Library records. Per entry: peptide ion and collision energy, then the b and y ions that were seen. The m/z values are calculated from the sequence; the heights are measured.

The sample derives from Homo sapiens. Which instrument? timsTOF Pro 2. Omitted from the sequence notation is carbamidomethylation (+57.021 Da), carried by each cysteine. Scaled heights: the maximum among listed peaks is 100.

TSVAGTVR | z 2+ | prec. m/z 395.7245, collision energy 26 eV
274.187,6.48 = y2
288.155,7.89 = b3
375.235,18.03 = y3
432.257,65.92 = y4
503.294,100.00 = y5
517.262,9.30 = b6
602.362,52.98 = y6
689.394,23.10 = y7

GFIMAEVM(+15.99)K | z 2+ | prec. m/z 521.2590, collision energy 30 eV
294.148,86.43 = y2
318.181,59.23 = b3
393.217,53.42 = y3
449.222,44.65 = b4
520.259,46.61 = b5
522.259,23.30 = y4
593.296,34.96 = y5
724.337,100.00 = y6
837.421,52.44 = y7

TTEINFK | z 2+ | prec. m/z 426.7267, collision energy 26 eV
294.181,77.05 = y2
408.224,54.15 = y3
521.308,100.00 = y4
559.272,33.03 = b5
650.351,82.57 = y5
751.398,54.15 = y6

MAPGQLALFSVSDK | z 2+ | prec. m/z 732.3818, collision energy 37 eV
262.140,20.98 = y2
349.172,17.29 = y3
357.159,12.96 = b4
448.240,30.25 = y4
485.218,31.47 = b5
535.272,51.86 = y5
598.302,14.82 = b6
669.339,12.96 = b7
682.341,61.13 = y6
795.425,16.05 = y7
866.462,100.00 = y8
929.491,40.75 = b9
979.546,13.57 = y9
1107.604,27.15 = y10
1164.626,15.43 = y11
1261.679,30.86 = y12

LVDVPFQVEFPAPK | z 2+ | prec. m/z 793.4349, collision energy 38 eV
213.160,24.34 = b2
244.166,11.57 = y2
315.203,10.85 = y3
328.187,100.00 = b3
412.255,23.61 = y4
427.255,22.89 = b4
524.308,5.54 = b5
559.324,16.38 = y5
671.376,6.99 = b6
688.366,10.85 = y6
787.435,10.36 = y7
799.435,6.99 = b7
898.503,11.08 = b8
915.493,2.41 = y8
1062.562,5.78 = y9
1159.615,15.91 = y10
1174.614,2.41 = b10
1258.683,8.19 = y11
1271.667,5.78 = b11
1373.710,2.65 = y12

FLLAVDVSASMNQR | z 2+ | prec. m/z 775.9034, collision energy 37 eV
303.178,100.00 = y2
374.244,32.86 = b3
417.220,42.85 = y3
445.281,60.01 = b4
544.349,65.72 = b5
548.261,15.71 = y4
635.293,70.02 = y5
706.330,14.28 = y6
758.445,67.14 = b7
793.362,14.28 = y7
892.431,64.31 = y8
1007.457,32.86 = y9
1106.526,32.86 = y10

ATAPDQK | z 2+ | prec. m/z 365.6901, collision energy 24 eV
244.129,39.21 = b3
275.171,24.00 = y2
341.182,8.00 = b4
390.198,39.21 = y3
487.251,100.00 = y4
558.288,46.41 = y5
659.336,24.80 = y6

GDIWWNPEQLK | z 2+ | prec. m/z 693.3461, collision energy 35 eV
388.255,74.22 = y3
472.219,31.81 = b4
517.298,43.95 = y4
614.351,100.00 = y5
658.298,16.66 = b5
728.394,65.14 = y6
914.473,69.68 = y7
1100.552,34.84 = y8

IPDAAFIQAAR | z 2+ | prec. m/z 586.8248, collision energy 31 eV
246.156,36.52 = y2
317.193,22.61 = y3
326.171,30.44 = b3
397.208,43.48 = b4
445.252,42.60 = y4
468.245,42.60 = b5
558.336,97.41 = y5
615.314,34.79 = b6
705.404,100.00 = y6
776.441,80.86 = y7
847.478,51.32 = y8
962.505,70.46 = y9
1059.558,44.34 = y10

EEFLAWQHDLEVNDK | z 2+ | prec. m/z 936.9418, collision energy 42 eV
262.140,85.21 = y2
376.183,81.49 = y3
406.161,90.72 = b3
475.251,90.72 = y4
519.245,40.75 = b4
590.282,100.00 = b5
604.294,53.71 = y5
717.378,20.37 = y6
776.361,74.07 = b6
832.405,83.35 = y7
904.420,57.42 = b7
969.464,48.14 = y8
1097.522,92.58 = y9
1156.506,22.22 = b9
1283.601,79.64 = y10